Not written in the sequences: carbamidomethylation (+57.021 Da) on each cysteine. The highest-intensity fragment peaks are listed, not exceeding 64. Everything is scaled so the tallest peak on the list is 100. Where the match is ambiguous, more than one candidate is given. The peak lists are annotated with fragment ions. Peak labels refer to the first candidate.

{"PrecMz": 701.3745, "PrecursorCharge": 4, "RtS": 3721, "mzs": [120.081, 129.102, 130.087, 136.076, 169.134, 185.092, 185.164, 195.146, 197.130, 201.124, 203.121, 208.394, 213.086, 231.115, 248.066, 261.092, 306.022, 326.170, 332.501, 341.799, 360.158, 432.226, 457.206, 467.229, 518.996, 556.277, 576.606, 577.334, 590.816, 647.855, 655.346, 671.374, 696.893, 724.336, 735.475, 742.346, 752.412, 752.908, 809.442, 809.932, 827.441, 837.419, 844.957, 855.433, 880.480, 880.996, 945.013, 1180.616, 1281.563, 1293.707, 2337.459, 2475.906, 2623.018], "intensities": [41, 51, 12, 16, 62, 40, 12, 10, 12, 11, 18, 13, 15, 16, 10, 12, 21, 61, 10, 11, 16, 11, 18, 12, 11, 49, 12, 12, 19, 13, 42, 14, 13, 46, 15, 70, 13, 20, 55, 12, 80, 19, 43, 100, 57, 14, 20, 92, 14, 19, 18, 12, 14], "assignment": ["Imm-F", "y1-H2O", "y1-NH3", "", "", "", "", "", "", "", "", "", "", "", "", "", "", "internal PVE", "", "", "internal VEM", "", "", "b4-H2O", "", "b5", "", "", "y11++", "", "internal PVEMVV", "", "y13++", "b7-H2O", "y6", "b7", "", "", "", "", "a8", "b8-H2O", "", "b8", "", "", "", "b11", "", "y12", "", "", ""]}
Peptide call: EQARAEGIPVEMVVIGDDSAFTVLKK, fairly confident, 90%
Modifications: none
Molecular formula: C123H204N32O40S
Monoisotopic mass: 2801.4633 Da
Matched intensity: 53%
Source protein: Triokinase/FMN cyclase (TKFC, Q3LXA3)
Taxon: Homo sapiens
Precursor neutral mass: 2801.469 Da

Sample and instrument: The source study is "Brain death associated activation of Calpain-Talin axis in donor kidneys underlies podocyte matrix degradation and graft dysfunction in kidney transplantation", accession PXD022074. Species: Homo sapiens. Sample details: run type: fraction series; material: kidney cortex biopsy, pooled; fraction: gel slice 12. Enzyme used for proteolysis: trypsin. Instrument | Q Exactive HF.